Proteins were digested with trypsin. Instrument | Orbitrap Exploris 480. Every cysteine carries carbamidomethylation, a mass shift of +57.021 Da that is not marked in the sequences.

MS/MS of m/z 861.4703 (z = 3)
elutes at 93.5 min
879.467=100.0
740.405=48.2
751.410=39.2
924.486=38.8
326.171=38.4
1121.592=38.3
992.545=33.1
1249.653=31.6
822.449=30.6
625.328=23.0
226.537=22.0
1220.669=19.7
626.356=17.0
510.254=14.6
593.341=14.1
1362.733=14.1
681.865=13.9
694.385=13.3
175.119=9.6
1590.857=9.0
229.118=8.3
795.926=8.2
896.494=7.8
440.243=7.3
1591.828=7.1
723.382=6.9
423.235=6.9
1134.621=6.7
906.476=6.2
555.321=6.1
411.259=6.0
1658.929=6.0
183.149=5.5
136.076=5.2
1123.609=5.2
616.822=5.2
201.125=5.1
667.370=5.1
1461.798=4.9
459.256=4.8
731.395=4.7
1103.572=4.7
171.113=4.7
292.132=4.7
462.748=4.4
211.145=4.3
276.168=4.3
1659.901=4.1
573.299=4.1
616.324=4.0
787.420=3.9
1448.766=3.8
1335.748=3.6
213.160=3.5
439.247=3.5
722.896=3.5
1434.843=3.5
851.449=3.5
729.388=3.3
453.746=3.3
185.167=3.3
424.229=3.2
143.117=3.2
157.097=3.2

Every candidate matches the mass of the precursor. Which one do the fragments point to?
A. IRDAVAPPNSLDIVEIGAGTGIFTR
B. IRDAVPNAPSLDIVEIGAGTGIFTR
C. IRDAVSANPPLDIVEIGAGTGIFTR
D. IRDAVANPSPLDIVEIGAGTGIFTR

IRDAVANPSPLDIVEIGAGTGIFTR, candidate D.

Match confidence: 99%
Explained peaks: 879.467 [y_9], 740.405 [b_7], 751.410 [y_7], 924.486 [b_9], 326.171 [int PLD], 1121.592 [y_11], 992.545 [y_10], 1249.653 [b_12], 822.449 [y_8], 625.328 [b_12++], 1220.669 [y_12], 626.356 [b_6], 510.254 [int PSPLD], 593.341 [y_5], 1362.733 [b_13], 681.865 [b_13++], 694.385 [y_6], 175.119 [y_1], 1590.857 [b_15], 229.118 [int LD], 795.926 [b_15++], 896.494 [a_9], 440.243 [y_9++], 723.382 [b_7-NH3], 423.235 [y_3], 1134.621 [b_11], 906.476 [b_9-H2O], 555.321 [b_5], 1658.929 [y_16], 183.149 [int PL-CO], 616.822 [b_12-NH3++], 201.125 [int LD-CO], 667.370 [y_13++], 1461.798 [b_14], 731.395 [b_14++], 1103.572 [y_11-H2O], 171.113 [int AV], 462.748 [b_9++], 211.145 [int PL], 276.168 [y_2], 616.324 [b_12-H2O++], 787.420 [b_15-NH3++], 1448.766 [y_14], 213.160 [int IV], 722.896 [b_14-NH3++], 453.746 [b_9-H2O++], 143.117 [int AV-CO]